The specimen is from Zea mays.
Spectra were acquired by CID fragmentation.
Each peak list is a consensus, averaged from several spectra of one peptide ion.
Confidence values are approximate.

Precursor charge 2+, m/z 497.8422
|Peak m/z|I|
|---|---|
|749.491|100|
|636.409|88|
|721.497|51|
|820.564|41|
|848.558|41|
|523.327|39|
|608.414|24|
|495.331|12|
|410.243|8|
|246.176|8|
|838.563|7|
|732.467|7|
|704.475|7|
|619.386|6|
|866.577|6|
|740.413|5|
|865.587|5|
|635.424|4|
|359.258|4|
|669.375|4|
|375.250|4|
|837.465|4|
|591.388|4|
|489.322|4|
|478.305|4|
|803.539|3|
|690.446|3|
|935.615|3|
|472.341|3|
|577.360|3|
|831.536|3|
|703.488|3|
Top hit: RPVGILLVK
Confidence: secure
Modifications: none; Calculated mass: 993.6699 Da; Intensity explained: 89%; Backbone bonds with an ion: 6 of 8; Order not fixed by the main ion series: P2-G4
Fragment matches: y2 at 246.176, y3 at 359.258, y4 at 472.341, y8 at 838.563, b4 at 410.243, b5 at 523.327, b6 at 636.409, b7 at 749.491, b7(2+) at 375.250, b8 at 848.558, b6-NH3 at 619.386, b7-NH3 at 732.467, b8-NH3 at 831.536, a5 at 495.331, a6 at 608.414, a7 at 721.497, a8 at 820.564, prec-NH3(2+) at 489.322